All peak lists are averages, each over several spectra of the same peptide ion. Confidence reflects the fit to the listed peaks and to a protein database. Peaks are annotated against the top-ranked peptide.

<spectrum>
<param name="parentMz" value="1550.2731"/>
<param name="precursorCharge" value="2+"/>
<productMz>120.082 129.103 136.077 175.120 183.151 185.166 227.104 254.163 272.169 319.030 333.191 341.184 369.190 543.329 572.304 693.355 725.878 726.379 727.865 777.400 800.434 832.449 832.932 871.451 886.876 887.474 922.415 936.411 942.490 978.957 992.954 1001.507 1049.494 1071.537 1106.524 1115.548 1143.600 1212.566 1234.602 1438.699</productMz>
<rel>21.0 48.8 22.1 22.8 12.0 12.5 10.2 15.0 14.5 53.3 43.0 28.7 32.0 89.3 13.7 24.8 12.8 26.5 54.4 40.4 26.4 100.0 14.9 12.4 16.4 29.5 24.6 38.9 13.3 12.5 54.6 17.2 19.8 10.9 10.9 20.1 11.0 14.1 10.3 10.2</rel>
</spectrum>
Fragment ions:
  175.120 y1 +R
  333.191 y3 +GT
  543.329 y5 +PI
  800.434 y7 +EQ
  887.474 y8 +S
  1001.507 y9 +N
  1115.548 y10 +N
  254.163 b2 +RP
  369.190 b3 +D
  1143.600 b10
  1212.566 y11-17
  120.082 imm F
Peptide: RPDGSVIRFDGNAC[Carbamidomethyl]VLLNNNSEQPIGTR
ID confidence: 90%
PTMs: carbamidomethylation on C14
Chemical formula: C129H211N43O44S
Monoisotopic mass: 3098.5316 Da
Share of listed intensity explained: 32%
Bond coverage: 10 of 27
Species: Escherichia coli
Residues whose order the peaks leave open: R1-P2, G4-D10, G11-N18, E22-Q23, P24-I25, G26-T27

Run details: The sample was taken from Escherichia coli. The experiment used HCD for fragmentation.